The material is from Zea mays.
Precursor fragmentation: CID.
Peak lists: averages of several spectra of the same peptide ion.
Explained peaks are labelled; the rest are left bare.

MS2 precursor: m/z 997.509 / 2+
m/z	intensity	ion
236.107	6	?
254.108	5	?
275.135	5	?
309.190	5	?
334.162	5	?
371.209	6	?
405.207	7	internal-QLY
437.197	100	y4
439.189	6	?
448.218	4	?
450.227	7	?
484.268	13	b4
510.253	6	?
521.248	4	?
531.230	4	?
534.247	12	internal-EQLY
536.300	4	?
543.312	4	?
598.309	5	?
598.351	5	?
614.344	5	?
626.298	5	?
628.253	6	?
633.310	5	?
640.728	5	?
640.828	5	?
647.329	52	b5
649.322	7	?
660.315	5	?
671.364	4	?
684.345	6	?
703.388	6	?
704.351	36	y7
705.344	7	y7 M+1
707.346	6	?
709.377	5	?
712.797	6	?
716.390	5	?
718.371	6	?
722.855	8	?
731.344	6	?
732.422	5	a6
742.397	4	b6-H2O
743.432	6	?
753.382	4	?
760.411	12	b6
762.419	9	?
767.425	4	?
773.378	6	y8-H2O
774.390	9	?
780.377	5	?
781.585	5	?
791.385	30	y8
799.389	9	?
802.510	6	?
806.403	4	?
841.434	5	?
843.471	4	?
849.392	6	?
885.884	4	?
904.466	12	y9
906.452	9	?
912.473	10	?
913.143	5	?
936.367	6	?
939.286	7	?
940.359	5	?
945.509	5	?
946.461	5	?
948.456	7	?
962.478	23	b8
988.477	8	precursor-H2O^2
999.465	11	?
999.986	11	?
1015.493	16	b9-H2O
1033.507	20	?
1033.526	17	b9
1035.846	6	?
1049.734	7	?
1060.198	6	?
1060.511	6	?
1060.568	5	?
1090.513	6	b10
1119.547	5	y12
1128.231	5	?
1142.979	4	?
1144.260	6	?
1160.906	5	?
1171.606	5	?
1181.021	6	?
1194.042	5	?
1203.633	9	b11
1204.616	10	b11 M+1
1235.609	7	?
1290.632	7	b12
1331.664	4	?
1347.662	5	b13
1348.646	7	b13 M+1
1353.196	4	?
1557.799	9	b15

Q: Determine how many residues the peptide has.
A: It has 19 residues.

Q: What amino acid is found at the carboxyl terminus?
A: F (phenylalanine).

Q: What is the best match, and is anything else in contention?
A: LEQLYIDSAGLSGPLPSSF, firm, 99%

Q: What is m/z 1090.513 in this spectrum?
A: The peak at m/z 1090.513 belongs to b10, i.e. the first 10 residues (LEQLYIDSAG), charge 1+.

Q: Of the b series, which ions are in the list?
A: b4, b5, b6, b8, b9, b10, b11, b12, b13 and b15.